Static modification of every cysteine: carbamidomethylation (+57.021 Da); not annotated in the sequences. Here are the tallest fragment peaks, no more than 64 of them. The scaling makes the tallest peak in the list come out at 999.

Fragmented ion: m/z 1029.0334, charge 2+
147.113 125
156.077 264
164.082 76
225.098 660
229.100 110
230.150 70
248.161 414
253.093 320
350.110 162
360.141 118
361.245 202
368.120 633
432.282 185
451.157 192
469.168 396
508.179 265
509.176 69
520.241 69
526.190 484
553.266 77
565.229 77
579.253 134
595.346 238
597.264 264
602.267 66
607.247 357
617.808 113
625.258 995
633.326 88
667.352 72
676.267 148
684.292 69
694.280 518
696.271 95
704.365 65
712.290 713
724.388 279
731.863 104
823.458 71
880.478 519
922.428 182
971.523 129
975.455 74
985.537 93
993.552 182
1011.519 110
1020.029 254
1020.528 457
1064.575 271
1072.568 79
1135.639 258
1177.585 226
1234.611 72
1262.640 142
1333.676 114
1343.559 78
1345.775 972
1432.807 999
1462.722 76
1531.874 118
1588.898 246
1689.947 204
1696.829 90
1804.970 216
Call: N[+0.9840]HDTGVSPLAAIGVEYAITK
Confidence: 99%
PTMs: deamidation on N1
Elemental formula: C91H145N23O31
Calculated mass: 2056.0477 Da
Error: +2.2 ppm
Explained intensity: 84%
Bonds covered: 16 of 19
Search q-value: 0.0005
Source protein: Outer membrane protein A (ompA, A0A6L9JDQ2)
Position in protein: 147-166
Precursor neutral mass: 2056.052 Da
Residues whose order the peaks leave open: P8-L9, A10-I12
Annotated peaks: 147.113 [y1]; 225.098 [a2]; 230.150 [y2-H2O]; 248.161 [y2]; 253.093 [b2]; 350.110 [b3-H2O]; 361.245 [y3]; 368.120 [b3]; 432.282 [y4]; 451.157 [b4-H2O]; 469.168 [b4]; 508.179 [b5-H2O]; 509.176 [b5-H2O iso1]; 526.190 [b5]; 595.346 [y5]; 597.264 [a6]; 607.247 [b6-H2O]; 617.808 [b13++]; 625.258 [b6]; 684.292 [a7]; 694.280 [b7-H2O]; 712.290 [b7]; 724.388 [y6]; 731.863 [b15++]; 823.458 [y7]; 880.478 [y8]; 922.428 [b9]; 971.523 [y19++]; 975.455 [b10-H2O]; 1020.029 [parent-H2O++]; 1020.528 [parent-NH3++]; 1135.639 [y11]; 1177.585 [b12]; 1234.611 [b13]; 1333.676 [b14]; 1345.775 [y13]; 1432.807 [y14]; 1462.722 [b15]; 1531.874 [y15]; 1588.898 [y16]; 1689.947 [y17]; 1696.829 [b17]; 1804.970 [y18]

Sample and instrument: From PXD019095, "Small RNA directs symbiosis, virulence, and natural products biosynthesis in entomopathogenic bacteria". The specimen is from Photorhabdus laumondii. Proteins were cut into peptides with trypsin. Acquisition instrument: Q Exactive.